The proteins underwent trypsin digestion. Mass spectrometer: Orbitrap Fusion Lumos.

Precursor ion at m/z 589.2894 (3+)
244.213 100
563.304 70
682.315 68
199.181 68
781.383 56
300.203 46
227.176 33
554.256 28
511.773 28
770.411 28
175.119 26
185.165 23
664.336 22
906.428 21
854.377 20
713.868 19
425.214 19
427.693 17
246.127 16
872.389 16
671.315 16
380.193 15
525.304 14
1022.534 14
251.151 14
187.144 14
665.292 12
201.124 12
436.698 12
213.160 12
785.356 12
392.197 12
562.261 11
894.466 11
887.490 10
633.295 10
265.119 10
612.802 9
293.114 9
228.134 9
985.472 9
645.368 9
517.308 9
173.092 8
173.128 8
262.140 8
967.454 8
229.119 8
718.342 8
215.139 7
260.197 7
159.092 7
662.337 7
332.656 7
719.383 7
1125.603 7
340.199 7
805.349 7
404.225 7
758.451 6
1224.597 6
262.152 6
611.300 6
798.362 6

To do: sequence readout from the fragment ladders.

Neutral mass 1764.846 Da (precursor m/z 589.2894, 3+).

Reading from the C-terminal end, the y series starts at water plus a proton (19.018):
y1 175.119: +156.101 = R
y2 262.152: +87.033 = S
y3 425.214: +163.062 = Y
y4 554.256: +129.042 = E
y5 682.315: +128.059 = Q
y6 781.383: +99.068 = V
y7 894.466: +113.083 = L/I
What remains between the final y ion and the whole peptide (MH+)? 871.39 = a gap, left open

Starting from a proton (1.007), the b series reads from the N-terminus:
b2 251.151: +250.144 = a gap, perhaps H + L/I
b3 380.193: +129.042 = E
b5 671.315: +291.122 = a gap, perhaps Q + Y
b6 785.356: +114.041 = N
b7 872.389: +87.033 = S
b8 985.472: +113.083 = L/I

Putting the steps together: <gap 250.144>E<gap 291.122>NSLVQEYSR. This is not a full sequence. Any L could be I.

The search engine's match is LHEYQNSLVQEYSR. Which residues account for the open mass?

- LH: calculated 250.143, observed 250.144
- YQ: calculated 291.122, observed 291.122
Peptide mass: 1764.843 Da (calculated).

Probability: 99%
Matched peaks: y1+ at 175.119 | y2+ at 262.152 | y3+ at 425.214 | y4+ at 554.256 | y5+ at 682.315 | y6+ at 781.383 | y7+ at 894.466 | b2+ at 251.151 | b3+ at 380.193 | b5+ at 671.315 | b6+ at 785.356 | b7+ at 872.389 | b7++ at 436.698 | b8+ at 985.472 | y5-NH3+ at 665.292 | y5-H2O++ at 332.656 | b7-H2O+ at 854.377 | b7-H2O++ at 427.693 | b8-H2O+ at 967.454